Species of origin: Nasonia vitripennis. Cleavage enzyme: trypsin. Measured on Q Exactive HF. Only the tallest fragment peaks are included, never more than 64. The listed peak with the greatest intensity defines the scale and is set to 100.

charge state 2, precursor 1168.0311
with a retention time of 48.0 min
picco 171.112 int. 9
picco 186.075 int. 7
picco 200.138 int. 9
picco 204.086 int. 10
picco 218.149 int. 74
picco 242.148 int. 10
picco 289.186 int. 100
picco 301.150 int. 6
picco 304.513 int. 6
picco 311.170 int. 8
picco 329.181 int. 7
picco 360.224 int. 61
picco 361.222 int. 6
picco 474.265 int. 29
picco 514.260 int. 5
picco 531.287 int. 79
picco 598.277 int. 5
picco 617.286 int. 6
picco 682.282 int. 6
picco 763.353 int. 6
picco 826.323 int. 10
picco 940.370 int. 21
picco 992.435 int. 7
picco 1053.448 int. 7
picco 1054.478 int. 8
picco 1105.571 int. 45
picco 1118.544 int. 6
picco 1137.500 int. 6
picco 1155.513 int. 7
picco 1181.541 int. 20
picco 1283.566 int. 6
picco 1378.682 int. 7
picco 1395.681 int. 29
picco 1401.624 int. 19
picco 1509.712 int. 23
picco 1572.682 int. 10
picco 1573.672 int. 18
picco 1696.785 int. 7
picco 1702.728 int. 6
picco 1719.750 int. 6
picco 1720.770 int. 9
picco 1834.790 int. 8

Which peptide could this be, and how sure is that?
1) VAASATDFGNGYKLNSGC[+47.9847]GNAAAK - 0.90

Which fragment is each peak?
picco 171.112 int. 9 [b2]
picco 186.075 int. 7 [?]
picco 200.138 int. 9 [y2-H2O]
picco 204.086 int. 10 [?]
picco 218.149 int. 74 [y2]
picco 242.148 int. 10 [b3]
picco 289.186 int. 100 [y3]
picco 301.150 int. 6 [int AASA]
picco 304.513 int. 6 [?]
picco 311.170 int. 8 [b4-H2O]
picco 329.181 int. 7 [b4]
picco 360.224 int. 61 [y4]
picco 361.222 int. 6 [?]
picco 474.265 int. 29 [y5]
picco 514.260 int. 5 [y6-NH3]
picco 531.287 int. 79 [y6]
picco 598.277 int. 5 [b7-H2O]
picco 617.286 int. 6 [?]
picco 682.282 int. 6 [y7]
picco 763.353 int. 6 [b8]
picco 826.323 int. 10 [y9]
picco 940.370 int. 21 [y10]
picco 992.435 int. 7 [?]
picco 1053.448 int. 7 [y11]
picco 1054.478 int. 8 [?]
picco 1105.571 int. 45 [?]
picco 1118.544 int. 6 [?]
picco 1137.500 int. 6 [b12-NH3]
picco 1155.513 int. 7 [?]
picco 1181.541 int. 20 [y12]
picco 1283.566 int. 6 [?]
picco 1378.682 int. 7 [b14-NH3]
picco 1395.681 int. 29 [b14]
picco 1401.624 int. 19 [y14]
picco 1509.712 int. 23 [b15]
picco 1572.682 int. 10 [y16]
picco 1573.672 int. 18 [y16 M+1]
picco 1696.785 int. 7 [?]
picco 1702.728 int. 6 [y17-NH3]
picco 1719.750 int. 6 [y17]
picco 1720.770 int. 9 [?]
picco 1834.790 int. 8 [y18]

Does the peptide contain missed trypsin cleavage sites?
missed=1; after K13.

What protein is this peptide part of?
Apolipophorins (100120378, A0A7M7G5E8), residues 2958 to 2981.

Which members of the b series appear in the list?
b2, b3, b4, b8, b14 and b15.

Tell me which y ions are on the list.
y2, y3, y4, y5, y6, y7, y9, y10, y11, y12, y14, y16, y17 and y18.